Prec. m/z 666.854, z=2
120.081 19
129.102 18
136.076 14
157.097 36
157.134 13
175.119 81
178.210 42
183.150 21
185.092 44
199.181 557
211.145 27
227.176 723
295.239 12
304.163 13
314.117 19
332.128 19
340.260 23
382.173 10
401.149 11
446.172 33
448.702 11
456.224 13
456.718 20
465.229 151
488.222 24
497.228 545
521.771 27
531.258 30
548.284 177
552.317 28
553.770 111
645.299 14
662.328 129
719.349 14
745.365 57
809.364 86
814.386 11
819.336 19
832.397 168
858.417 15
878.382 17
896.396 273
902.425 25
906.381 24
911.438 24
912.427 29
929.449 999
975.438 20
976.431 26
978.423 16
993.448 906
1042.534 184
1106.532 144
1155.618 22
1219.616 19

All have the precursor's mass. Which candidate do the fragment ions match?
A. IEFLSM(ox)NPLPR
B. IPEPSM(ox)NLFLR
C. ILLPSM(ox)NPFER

C, ILLPSM(ox)NPFER.

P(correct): 99%
Fragment assignments: y1 at 175.119 | y2 at 304.163 | y4 at 548.284 | y5 at 662.328 | y6 at 809.364 | y7 at 896.396 | y7^2 at 448.702 | y8 at 993.448 | y8^2 at 497.228 | y9 at 1106.532 | y9^2 at 553.770 | y10 at 1219.616 | b2 at 227.176 | b3 at 340.260 | y4-NH3 at 531.258 | y5-NH3 at 645.299 | y6-CH4SO at 745.365 | y7-CH4SO at 832.397 | y7-H2O at 878.382 | y8-CH4SO at 929.449 | y8-H2O at 975.438 | y8-NH3 at 976.431 | y8-CH4SO^2 at 465.229 | y8-H2O^2 at 488.222 | y9-CH4SO at 1042.534 | y9-CH4SO^2 at 521.771 | y10-CH4SO at 1155.618 | a2 at 199.181 | internal PS-CO at 157.097 | internal LP-CO at 183.150 | internal PS at 185.092 | internal LP at 211.145 | internal PSM(ox)-H2O at 314.117 | internal PSM(ox) at 332.128 | internal PSM(ox)N at 446.172 | imm. F at 120.081